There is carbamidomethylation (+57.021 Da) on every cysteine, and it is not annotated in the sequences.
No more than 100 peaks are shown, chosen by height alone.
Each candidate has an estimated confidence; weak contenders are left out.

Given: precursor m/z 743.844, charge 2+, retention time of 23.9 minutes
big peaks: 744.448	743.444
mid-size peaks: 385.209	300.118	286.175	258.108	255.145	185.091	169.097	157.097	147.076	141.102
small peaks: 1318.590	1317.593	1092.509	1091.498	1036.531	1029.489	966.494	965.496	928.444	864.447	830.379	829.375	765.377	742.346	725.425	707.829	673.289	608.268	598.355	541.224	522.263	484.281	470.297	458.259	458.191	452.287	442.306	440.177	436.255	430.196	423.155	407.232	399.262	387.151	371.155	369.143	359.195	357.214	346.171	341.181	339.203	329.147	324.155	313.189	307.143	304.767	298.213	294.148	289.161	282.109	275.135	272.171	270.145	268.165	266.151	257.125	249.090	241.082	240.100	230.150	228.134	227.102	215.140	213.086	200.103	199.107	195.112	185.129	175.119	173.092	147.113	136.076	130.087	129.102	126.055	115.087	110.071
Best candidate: SPDSATVSGYDIM[Oxidation]K [90%]
Modifications: oxidation on M13; Formula: C62H99N15O25S; Monoisotopic mass: 1485.6657 Da; Explained intensity: 21%; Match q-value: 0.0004; Source protein: Myosin phosphatase Rho-interacting protein (MPRIP, Q6WCQ1)
Fragment ions: 300.118 (b3); 157.097 (a2); 185.091 (b2); 829.375 (y7); 294.148 (y2); 965.496 (y9-CH4SO); 765.377 (y7-CH4SO); 129.102 (y1-H2O); 147.113 (y1); 1029.489 (y9); 282.109 (b3-H2O); 387.151 (b4); 864.447 (y8-CH4SO); 928.444 (y8); 458.191 (b5); 541.224 (b6-H2O); 440.177 (b5-H2O); 407.232 (y3); 966.494 (y9-CH4SO isotope); 1036.531 (y10-CH4SO); 522.263 (y4); 369.143 (b4-H2O); 830.379 (y7 isotope); 430.196 (a5); 371.155 (internal PDSA); 130.087 (y1-NH3); 458.259 (y4-CH4SO); 230.150 (y2-CH4SO); 136.076 (Imm-Y)

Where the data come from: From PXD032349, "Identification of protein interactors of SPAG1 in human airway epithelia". The material is from Homo sapiens. SPAG1 immunoprecipitates were run briefly into SDS-PAGE, reduced, alkylated and digested with trypsin in gel, then desalted on C18. They were analysed by nanoLC (C18, 120 min) on a Q Exactive HF with data-dependent top-15 HCD. The protein sample was treated with trypsin for digestion. Note that the data were acquired on Q Exactive HF with HCD fragmentation.